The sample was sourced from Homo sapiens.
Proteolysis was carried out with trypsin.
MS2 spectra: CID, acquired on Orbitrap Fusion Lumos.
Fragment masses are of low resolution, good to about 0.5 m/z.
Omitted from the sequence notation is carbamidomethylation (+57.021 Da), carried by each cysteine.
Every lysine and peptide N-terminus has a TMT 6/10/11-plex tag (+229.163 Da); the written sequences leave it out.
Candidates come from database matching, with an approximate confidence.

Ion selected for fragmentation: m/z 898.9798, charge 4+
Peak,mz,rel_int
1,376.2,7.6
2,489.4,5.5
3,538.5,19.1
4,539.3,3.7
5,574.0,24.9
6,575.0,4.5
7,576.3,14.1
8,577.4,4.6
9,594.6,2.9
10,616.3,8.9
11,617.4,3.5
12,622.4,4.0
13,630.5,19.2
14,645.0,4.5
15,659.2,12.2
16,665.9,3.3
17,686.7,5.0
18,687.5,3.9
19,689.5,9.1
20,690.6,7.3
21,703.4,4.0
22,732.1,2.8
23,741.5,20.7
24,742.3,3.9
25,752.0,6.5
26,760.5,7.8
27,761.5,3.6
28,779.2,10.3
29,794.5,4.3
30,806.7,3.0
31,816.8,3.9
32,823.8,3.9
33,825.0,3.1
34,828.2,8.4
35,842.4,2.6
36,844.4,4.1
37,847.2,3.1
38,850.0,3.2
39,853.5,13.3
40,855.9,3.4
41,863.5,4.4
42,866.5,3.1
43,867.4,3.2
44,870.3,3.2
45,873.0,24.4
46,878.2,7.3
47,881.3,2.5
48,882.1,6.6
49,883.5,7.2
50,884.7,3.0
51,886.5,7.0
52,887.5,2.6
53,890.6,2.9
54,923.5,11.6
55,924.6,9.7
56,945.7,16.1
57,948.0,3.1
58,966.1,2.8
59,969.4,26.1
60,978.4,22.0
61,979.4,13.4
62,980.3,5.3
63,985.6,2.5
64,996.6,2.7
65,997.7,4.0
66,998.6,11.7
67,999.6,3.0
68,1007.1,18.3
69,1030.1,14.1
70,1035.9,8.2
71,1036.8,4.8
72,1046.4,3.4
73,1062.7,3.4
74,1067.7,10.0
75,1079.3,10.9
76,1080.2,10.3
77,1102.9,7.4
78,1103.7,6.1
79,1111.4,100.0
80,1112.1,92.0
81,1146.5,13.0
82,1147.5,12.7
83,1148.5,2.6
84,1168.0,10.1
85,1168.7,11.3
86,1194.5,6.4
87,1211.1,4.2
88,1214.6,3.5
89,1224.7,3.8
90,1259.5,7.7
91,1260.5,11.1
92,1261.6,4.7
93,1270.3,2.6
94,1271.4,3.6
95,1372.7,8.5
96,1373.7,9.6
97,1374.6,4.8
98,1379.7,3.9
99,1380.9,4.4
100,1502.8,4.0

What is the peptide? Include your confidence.
  DTGISCDPALLPEPNHVM[Oxidation]LNHLYALSIK, probability 0.99

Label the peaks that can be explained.
y1 = 376.2, y2 = 489.4, b8++ = 538.5, b9++ = 574.0, y3 = 576.3, y3 iso1 = 577.4, b4 = 616.3, b4 iso1 = 617.4, b10++ = 630.5, y4 = 689.5, b5 = 703.4, y5 = 760.5, y5 iso1 = 761.5, b6 = 863.5, y6 = 923.5, b7 = 978.4, b7 iso1 = 979.4, y15++ = 998.6, y16++ = 1062.7, y17++ = 1111.4, b9 = 1146.5, y18++ = 1168.0, b10 = 1259.5, b11 = 1372.7

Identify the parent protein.
5'-AMP-activated protein kinase subunit beta-1 (PRKAB1, Q9Y478), residues 218 to 245.

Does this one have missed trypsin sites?
No.